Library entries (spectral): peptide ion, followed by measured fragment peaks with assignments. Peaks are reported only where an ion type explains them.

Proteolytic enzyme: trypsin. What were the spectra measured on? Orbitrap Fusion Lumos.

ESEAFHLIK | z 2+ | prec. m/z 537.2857
[102.055, 59%] = a1;
[110.071, 30%] = H immonium;
[120.081, 11%] = F immonium;
[129.102, 39%] = y1-H2O;
[130.086, 46%] = y1-NH3;
[147.113, 88%] = y1;
[189.087, 39%] = a2;
[199.071, 48%] = b2-H2O;
[201.087, 14%] = int. EA;
[217.082, 23%] = b2;
[223.156, 7%] = int. HL-CO;
[251.150, 31%] = int. HL;
[260.197, 41%] = y2;
[285.134, 17%] = int. FH;
[328.113, 58%] = b3-H2O;
[346.125, 6%] = b3;
[356.172, 24%] = int. AFH;
[364.234, 14%] = int. HLI;
[373.280, 41%] = y3;
[398.218, 34%] = int. FHL;
[399.151, 32%] = b4-H2O;
[469.256, 36%] = int. AFHL;
[485.213, 12%] = int. EAFH;
[510.339, 64%] = y4;
[511.303, 9%] = int. FHLI;
[657.409, 82%] = y5;
[683.277, 70%] = b6-H2O;
[701.287, 15%] = b6;
[728.445, 100%] = y6;
[786.374, 5%] = a7;
[796.361, 52%] = b7-H2O;
[814.367, 16%] = b7;
[839.478, 53%] = y7-H2O;
[857.486, 58%] = y7;
[909.451, 19%] = b8-H2O;
[927.455, 9%] = b8;
[944.519, 50%] = y8
Confidence: secure

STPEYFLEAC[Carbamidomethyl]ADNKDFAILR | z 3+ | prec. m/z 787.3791
[120.081, 20%] = F immonium;
[133.042, 8%] = C(cam) immonium;
[136.075, 9%] = Y immonium;
[161.092, 22%] = a2;
[175.118, 19%] = y1;
[189.087, 19%] = b2;
[199.107, 53%] = int. TP;
[227.102, 87%] = int. PE;
[233.165, 9%] = int. FL-CO;
[243.134, 7%] = int. LE;
[261.159, 7%] = int. FL;
[283.143, 17%] = int. YF-CO;
[288.203, 11%] = y2;
[293.112, 9%] = int. EY;
[311.138, 23%] = int. YF;
[390.163, 42%] = int. PEY;
[401.288, 7%] = y3;
[422.171, 9%] = int. EYF-H2O;
[424.222, 5%] = int. YFL;
[440.180, 7%] = int. EYF;
[472.322, 10%] = y4;
[537.234, 15%] = int. PEYF;
[553.266, 7%] = int. EYFL;
[619.392, 53%] = y5;
[650.315, 10%] = int. PEYFL;
[734.417, 50%] = y6;
[862.515, 15%] = y7;
[976.556, 36%] = y8;
[1074.561, 8%] = y9-NH3;
[1091.582, 36%] = y9;
[1162.616, 38%] = y10;
[1322.651, 72%] = y11;
[1393.686, 100%] = y12;
[1504.711, 21%] = y13-H2O;
[1522.724, 52%] = y13;
[1635.812, 79%] = y14;
[1782.879, 65%] = y15;
[1945.944, 98%] = y16;
[2056.981, 17%] = y17-H2O;
[2074.982, 37%] = y17;
[2172.050, 19%] = y18
Confidence: secure

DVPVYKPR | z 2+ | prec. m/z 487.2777
[169.133, 17%] = int. VP-CO;
[175.119, 2%] = y1;
[187.107, 24%] = a2;
[197.128, 9%] = int. VP;
[215.102, 3%] = b2;
[272.170, 3%] = y2;
[284.160, 1%] = a3;
[292.166, 2%] = int. YK;
[360.192, 1%] = int. PVY;
[400.267, 4%] = y3;
[563.329, 42%] = y4;
[662.398, 18%] = y5;
[742.421, 1%] = y6-NH3;
[759.449, 100%] = y6
Confidence: secure

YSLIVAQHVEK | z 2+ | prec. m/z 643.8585
[110.071, 4%] = H immonium;
[129.102, 5%] = y1-H2O;
[130.086, 3%] = y1-NH3;
[136.075, 33%] = Y immonium;
[147.113, 5%] = y1;
[173.128, 4%] = int. SL-CO;
[185.165, 4%] = int. IV-CO;
[199.180, 15%] = int. LI-CO;
[201.123, 7%] = int. SL;
[209.140, 3%] = int. HV-CO;
[213.159, 3%] = int. IV;
[223.107, 21%] = a2;
[227.175, 8%] = int. LI;
[233.091, 17%] = b2-H2O;
[237.134, 7%] = int. HV;
[251.102, 25%] = b2;
[258.144, 5%] = y2-H2O;
[266.124, 2%] = int. QH;
[276.155, 6%] = y2;
[314.207, 6%] = int. SLI;
[337.160, 9%] = int. AQH;
[346.175, 61%] = b3-H2O;
[348.167, 3%] = int. HVE-H2O;
[364.187, 16%] = b3;
[366.176, 4%] = int. HVE;
[375.222, 7%] = y3;
[413.273, 2%] = int. SLIV;
[436.229, 21%] = int. VAQH;
[449.275, 8%] = a4;
[477.273, 5%] = b4;
[494.269, 2%] = y4-H2O;
[512.282, 24%] = y4;
[622.326, 4%] = y5-H2O;
[623.315, 8%] = y5-NH3;
[640.339, 11%] = y5;
[711.377, 55%] = y6;
[792.436, 3%] = y7-H2O;
[793.424, 2%] = y7-NH3;
[810.445, 100%] = y7;
[923.530, 54%] = y8;
[1036.613, 20%] = y9;
[1123.645, 14%] = y10
Confidence: secure

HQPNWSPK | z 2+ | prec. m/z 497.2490
[101.071, 5%] = Q immonium;
[110.071, 79%] = H immonium;
[129.102, 12%] = y1-H2O;
[130.086, 4%] = y1-NH3;
[147.113, 10%] = y1;
[159.091, 5%] = W immonium;
[212.103, 12%] = int. PN;
[226.154, 11%] = y2-H2O;
[244.165, 47%] = y2;
[248.113, 9%] = b2-H2O;
[249.097, 44%] = b2-NH3;
[266.124, 69%] = b2;
[301.127, 3%] = int. NW;
[331.197, 19%] = y3;
[398.182, 9%] = int. PNW;
[419.712, 7%] = y7-H2O++;
[477.218, 6%] = b4;
[485.214, 25%] = int. PNWS;
[517.276, 7%] = y4;
[631.317, 6%] = y5;
[663.291, 3%] = b5;
[710.357, 10%] = y6-H2O;
[728.370, 100%] = y6;
[732.318, 5%] = b6-H2O;
[750.334, 6%] = b6;
[838.422, 9%] = y7-H2O;
[839.403, 20%] = y7-NH3;
[856.427, 9%] = y7;
[993.489, 42%] = p
Confidence: secure

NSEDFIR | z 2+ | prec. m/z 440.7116
[102.054, 8%] = E immonium;
[120.081, 19%] = F immonium;
[158.091, 5%] = y1-NH3;
[174.087, 27%] = a2;
[175.119, 60%] = y1;
[184.070, 5%] = b2-H2O;
[185.054, 9%] = b2-NH3;
[189.087, 12%] = int. SE-CO;
[199.072, 9%] = int. SE-H2O;
[202.081, 11%] = b2;
[217.080, 5%] = int. SE;
[263.101, 5%] = int. DF;
[271.176, 9%] = y2-NH3;
[288.202, 22%] = y2;
[314.098, 5%] = b3-NH3;
[331.124, 3%] = b3;
[392.144, 3%] = int. EDF;
[418.246, 3%] = y3-NH3;
[435.270, 77%] = y3;
[532.282, 4%] = y4-H2O;
[533.274, 6%] = y4-NH3;
[550.297, 100%] = y4;
[661.328, 26%] = y5-H2O;
[679.339, 64%] = y5;
[748.357, 5%] = y6-H2O;
[766.370, 48%] = y6
Confidence: secure